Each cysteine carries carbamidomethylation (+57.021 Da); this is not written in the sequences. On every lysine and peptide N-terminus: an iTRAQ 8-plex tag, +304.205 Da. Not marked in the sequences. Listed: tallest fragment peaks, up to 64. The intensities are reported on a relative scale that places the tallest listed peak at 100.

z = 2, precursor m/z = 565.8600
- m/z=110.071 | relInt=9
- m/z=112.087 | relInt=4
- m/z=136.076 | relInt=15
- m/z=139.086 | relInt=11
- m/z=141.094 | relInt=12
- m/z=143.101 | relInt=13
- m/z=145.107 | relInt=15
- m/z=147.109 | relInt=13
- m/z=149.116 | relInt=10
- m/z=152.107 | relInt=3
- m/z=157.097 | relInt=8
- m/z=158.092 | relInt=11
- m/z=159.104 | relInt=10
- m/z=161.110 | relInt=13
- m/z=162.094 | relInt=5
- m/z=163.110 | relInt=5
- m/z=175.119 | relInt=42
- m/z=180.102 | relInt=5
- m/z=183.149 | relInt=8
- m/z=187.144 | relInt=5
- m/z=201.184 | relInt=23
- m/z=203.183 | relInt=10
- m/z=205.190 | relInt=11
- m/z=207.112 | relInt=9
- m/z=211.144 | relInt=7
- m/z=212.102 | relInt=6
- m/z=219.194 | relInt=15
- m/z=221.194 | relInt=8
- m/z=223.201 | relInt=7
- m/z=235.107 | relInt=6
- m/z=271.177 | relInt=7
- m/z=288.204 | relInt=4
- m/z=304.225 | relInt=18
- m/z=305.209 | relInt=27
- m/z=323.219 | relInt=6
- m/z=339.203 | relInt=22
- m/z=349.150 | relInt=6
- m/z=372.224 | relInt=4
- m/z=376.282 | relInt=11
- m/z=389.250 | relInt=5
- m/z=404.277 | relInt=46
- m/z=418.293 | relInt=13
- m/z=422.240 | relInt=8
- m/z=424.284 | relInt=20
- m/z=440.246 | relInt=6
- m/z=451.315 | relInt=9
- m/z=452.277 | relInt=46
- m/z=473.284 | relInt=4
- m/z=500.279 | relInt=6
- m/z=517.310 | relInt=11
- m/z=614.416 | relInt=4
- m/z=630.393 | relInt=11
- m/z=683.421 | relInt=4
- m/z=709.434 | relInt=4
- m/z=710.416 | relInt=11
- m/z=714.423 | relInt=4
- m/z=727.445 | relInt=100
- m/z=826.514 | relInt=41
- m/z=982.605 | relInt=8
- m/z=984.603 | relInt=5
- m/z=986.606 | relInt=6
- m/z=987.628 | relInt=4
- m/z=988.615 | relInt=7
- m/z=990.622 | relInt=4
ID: VPLQTLR
Confidence: 0.99
Not ruled out: none in contention
Explained intensity: 37% | Bonds covered: 6 of 6 | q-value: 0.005 | Taxon: Phaeodactylum tricornutum | Residues the ladder does not order: none
Assignments: 112.087: immonium R-17; 158.092: y(1)-17; 175.119: y(1); 271.177: y(2)-17; 288.204: y(2); 339.203: int PLQ; 372.224: y(3)-17; 376.282: a(1); 389.250: y(3); 404.277: b(1); 500.279: y(4)-17; 517.310: y(4); 614.416: b(3); 630.393: y(5); 709.434: y(6)-18; 710.416: y(6)-17; 727.445: y(6)

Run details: The sample was prepared from Phaeodactylum tricornutum. The sample: material: cells. Digestion protease: trypsin. These spectra were measured on LTQ Orbitrap Velos.